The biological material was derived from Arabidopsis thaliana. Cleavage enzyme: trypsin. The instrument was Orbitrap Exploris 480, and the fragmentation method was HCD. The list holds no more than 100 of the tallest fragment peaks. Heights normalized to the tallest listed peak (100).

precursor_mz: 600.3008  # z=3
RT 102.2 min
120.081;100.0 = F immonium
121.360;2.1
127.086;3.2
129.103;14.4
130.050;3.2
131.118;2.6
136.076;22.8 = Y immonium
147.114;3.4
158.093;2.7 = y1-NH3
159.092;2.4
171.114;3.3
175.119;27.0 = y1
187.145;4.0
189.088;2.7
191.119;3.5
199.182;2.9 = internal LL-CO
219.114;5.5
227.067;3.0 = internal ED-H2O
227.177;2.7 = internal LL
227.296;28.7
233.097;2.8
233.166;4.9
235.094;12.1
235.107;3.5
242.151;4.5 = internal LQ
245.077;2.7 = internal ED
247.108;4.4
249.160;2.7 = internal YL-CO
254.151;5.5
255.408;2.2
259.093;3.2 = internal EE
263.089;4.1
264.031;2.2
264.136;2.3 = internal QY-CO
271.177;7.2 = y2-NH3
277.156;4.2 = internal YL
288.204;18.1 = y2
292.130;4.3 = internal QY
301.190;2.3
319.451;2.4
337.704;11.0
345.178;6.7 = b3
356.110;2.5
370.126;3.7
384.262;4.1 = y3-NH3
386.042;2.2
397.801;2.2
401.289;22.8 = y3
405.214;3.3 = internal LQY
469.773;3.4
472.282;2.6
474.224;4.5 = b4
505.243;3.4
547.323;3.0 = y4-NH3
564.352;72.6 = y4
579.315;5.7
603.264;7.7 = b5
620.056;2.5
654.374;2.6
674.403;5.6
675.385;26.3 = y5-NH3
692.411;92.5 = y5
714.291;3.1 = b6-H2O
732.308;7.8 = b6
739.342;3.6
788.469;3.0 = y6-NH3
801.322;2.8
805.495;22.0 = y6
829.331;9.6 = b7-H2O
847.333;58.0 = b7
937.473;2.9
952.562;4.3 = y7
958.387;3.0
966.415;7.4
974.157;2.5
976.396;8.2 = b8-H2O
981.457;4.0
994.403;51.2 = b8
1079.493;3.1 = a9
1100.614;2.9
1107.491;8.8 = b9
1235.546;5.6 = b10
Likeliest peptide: KSEEEEDFLQYLLR
Confidence in the match: confident
Mods: none
Precursor mass error: +1.2 ppm
Bonds covered: 11 of 13
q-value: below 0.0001
Neutral mass: 1797.881 Da